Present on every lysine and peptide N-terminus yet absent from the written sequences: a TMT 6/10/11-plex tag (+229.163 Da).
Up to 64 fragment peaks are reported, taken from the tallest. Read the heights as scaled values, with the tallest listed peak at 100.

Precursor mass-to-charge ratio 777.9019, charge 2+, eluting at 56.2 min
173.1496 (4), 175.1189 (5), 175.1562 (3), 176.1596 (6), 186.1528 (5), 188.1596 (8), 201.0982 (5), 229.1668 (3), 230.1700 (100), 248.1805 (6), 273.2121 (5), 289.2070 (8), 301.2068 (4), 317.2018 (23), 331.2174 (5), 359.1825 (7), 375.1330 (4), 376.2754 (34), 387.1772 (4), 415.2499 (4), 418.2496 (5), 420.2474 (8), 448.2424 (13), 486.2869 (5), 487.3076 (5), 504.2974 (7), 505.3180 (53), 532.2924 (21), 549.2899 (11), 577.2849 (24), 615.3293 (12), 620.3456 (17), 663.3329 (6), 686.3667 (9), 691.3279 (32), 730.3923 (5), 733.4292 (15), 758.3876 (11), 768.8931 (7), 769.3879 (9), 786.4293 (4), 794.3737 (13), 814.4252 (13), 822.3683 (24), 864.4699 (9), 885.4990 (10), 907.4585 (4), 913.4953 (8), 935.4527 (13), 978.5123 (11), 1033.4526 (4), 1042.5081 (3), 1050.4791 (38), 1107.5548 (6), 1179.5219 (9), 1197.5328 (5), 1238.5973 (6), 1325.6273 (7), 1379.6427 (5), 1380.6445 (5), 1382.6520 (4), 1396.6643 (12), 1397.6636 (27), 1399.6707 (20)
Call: SMENMLDEK, 99%
Modified residues: only the fixed ones | Theoretical neutral mass: 1553.7835 Da | Precursor error: +3.7 ppm | Share of listed intensity explained: 65% | Cleavages seen: 8 of 8 | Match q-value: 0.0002 | Organism: Drosophila melanogaster | Neutral mass: 1553.789 Da
Assignments:
173.1496 4 ?
175.1189 5 ?
175.1562 3 ?
176.1596 6 ?
186.1528 5 ?
188.1596 8 ?
201.0982 5 ?
229.1668 3 ?
230.1700 100 intact tag
248.1805 6 ?
273.2121 5 ?
289.2070 8 a1
301.2068 4 ?
317.2018 23 b1
331.2174 5 ?
359.1825 7 ?
375.1330 4 internal-MEN
376.2754 34 y1
387.1772 4 ?
415.2499 4 ?
418.2496 5 ?
420.2474 8 a2
448.2424 13 b2
486.2869 5 ?
487.3076 5 y2-H2O
504.2974 7 ?
505.3180 53 y2
532.2924 21 ?
549.2899 11 a3
577.2849 24 b3
615.3293 12 ?
620.3456 17 y3
663.3329 6 a4
686.3667 9 ?
691.3279 32 b4
730.3923 5 ?
733.4292 15 y4
758.3876 11 ?
768.8931 7 prec-H2O^2
769.3879 9 prec-NH3^2
786.4293 4 ?
794.3737 13 a5
814.4252 13 ?
822.3683 24 b5
864.4699 9 y5
885.4990 10 ?
907.4585 4 a6
913.4953 8 ?
935.4527 13 b6
978.5123 11 y6
1033.4526 4 b7-NH3
1042.5081 3 ?
1050.4791 38 b7
1107.5548 6 y7
1179.5219 9 b8
1197.5328 5 ?
1238.5973 6 y8
1325.6273 7 ?
1379.6427 5 ?
1380.6445 5 ?
1382.6520 4 ?
1396.6643 12 ?
1397.6636 27 ?
1399.6707 20 ?

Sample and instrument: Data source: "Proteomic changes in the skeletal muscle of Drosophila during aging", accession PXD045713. Sample origin: Drosophila melanogaster. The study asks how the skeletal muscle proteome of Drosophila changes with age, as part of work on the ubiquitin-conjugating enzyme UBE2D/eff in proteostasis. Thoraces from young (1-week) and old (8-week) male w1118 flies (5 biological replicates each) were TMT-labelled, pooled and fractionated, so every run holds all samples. Protein cleavage by trypsin. Instrument: Orbitrap Fusion (fragmentation by HCD).